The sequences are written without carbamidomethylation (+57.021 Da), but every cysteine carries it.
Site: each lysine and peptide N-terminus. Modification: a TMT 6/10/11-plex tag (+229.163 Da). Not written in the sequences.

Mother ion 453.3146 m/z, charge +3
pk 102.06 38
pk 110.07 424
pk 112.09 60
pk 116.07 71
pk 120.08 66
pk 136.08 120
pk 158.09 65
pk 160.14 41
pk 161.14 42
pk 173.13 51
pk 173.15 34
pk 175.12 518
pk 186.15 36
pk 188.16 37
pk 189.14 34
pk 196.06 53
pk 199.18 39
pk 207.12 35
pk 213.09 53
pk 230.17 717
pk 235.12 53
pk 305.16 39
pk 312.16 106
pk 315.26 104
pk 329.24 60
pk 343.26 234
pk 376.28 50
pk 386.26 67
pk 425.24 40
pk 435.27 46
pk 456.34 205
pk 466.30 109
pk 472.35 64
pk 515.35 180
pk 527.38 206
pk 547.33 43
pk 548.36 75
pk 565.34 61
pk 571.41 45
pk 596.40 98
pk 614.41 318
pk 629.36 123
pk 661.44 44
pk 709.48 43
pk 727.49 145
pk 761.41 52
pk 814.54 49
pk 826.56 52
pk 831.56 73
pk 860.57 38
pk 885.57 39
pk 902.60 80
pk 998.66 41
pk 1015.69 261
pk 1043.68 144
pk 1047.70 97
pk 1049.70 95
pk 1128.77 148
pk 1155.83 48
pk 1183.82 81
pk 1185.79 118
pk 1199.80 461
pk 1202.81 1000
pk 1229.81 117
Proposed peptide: LLASLVKR, 99%
Theoretical neutral mass: 1356.9223 Da
Protein's organism: Homo sapiens
Precursor neutral mass: 1356.922 Da
Ions assigned:
230.17 → intact tag
175.12 → y1
614.41 → b4
1015.69 → y7
343.26 → b1
527.38 → b3
456.34 → b2
515.35 → y2-NH3
727.49 → b5
315.26 → a1
596.40 → b4-H2O
1183.82 → b7
902.60 → y6
831.56 → y5
158.09 → y1-NH3
112.09 → immonium R-NH3
826.56 → b6
814.54 → y5-NH3
1155.83 → a7
709.48 → b5-H2O
998.66 → y7-NH3
885.57 → y6-NH3

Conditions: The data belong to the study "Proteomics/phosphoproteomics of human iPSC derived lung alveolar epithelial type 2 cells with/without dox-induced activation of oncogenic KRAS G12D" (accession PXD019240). The sample analysed here came from Homo sapiens. enzyme=trypsin. The spectra were recorded on Q Exactive HF-X. Fragment m/z values are singly charged equivalents where a charge could be assigned, and as recorded otherwise.